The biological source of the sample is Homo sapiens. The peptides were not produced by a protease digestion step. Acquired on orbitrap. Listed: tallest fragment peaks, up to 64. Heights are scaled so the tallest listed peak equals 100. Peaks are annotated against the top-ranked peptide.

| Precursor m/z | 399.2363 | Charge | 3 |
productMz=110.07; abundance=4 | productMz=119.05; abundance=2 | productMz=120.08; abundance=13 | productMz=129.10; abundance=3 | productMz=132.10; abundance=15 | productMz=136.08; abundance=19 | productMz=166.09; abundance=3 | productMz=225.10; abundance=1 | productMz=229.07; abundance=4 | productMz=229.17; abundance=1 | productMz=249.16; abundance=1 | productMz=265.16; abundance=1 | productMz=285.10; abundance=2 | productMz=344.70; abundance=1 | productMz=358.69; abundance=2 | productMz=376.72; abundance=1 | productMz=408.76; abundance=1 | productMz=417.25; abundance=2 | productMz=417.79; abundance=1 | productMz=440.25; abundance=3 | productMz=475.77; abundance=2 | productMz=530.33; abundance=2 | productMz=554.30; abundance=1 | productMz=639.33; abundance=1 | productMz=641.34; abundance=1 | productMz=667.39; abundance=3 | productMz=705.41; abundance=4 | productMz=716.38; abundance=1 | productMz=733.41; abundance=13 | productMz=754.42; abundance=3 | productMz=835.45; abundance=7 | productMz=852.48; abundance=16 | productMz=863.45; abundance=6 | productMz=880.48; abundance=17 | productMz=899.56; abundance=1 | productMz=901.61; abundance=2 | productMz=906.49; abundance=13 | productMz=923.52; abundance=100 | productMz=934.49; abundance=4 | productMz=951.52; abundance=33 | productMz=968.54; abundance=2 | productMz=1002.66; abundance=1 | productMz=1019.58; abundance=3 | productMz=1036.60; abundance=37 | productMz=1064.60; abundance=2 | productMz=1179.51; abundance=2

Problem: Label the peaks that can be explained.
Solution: y(1) +L at 132.10, b(5) at 733.41, b(6) +F at 880.48, b(7) +A at 951.52, b(8) +I at 1064.60, b(5)-NH3 at 716.38, b(5)-NH3 2+ at 358.69, b(6)-NH3 at 863.45, b(7)-NH3 at 934.49, a(5) at 705.41, a(6) at 852.48, a(7) at 923.52, a(8) at 1036.60, Imm-F at 120.08, Imm-Y at 136.08

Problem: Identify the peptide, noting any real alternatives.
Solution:
- KRYREFAIL	very high, 99%

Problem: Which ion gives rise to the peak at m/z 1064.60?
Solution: Ion b(8) is the peak at m/z 1064.60: the first 8 residues (KRYREFAI), charge 1+.

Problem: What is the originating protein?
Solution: Sorting nexin-27 (SNX27, Q96L92), residues 195 to 203.

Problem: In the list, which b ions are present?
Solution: b5, b6, b7 and b8.

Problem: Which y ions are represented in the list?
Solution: y1.